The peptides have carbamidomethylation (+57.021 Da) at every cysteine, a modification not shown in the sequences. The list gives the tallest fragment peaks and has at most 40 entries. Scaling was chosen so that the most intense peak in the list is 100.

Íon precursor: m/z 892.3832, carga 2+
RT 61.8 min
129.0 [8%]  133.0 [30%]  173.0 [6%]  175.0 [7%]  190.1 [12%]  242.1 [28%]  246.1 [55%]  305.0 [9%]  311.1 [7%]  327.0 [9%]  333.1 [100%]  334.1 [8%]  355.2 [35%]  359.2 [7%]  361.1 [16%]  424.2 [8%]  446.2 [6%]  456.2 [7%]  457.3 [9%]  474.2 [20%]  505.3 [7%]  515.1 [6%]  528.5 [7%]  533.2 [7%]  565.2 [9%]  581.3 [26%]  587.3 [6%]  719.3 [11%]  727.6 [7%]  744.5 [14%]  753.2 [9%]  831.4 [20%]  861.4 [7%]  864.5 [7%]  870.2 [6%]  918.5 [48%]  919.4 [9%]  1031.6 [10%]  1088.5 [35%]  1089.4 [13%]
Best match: DGCISYGLSSYGYDAR [high, 99%]
Monoisotopic mass: 1782.7519 Da | Error: -0.0 ppm | Share of listed intensity explained: 62% | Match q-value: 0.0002 | Protein match: dCTP deaminase (dcd, A0A147ISX3) | Location: 29-44 | Precursor neutral mass: 1782.752 Da
Peak identities:
173.0  b2
175.0  y1
246.1  y2
305.0  a3
333.1  b3
361.1  y3
446.2  b4
505.3  a5
515.1  b5-18
533.2  b5
581.3  y5
744.5  y6
753.2  b7
831.4  y7
918.5  y8
919.4  y8 13C
1031.6  y9
1088.5  y10
1089.4  y10 13C

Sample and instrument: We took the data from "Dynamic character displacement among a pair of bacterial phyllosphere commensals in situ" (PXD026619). Species in the dataset: Rhizobium sp. Leaf68 and Sphingomonas sp. Leaf257. Digestion: trypsin. Fragmentation by HCD; spectra measured on Orbitrap Fusion. Fragment tolerance: 0.5 m/z.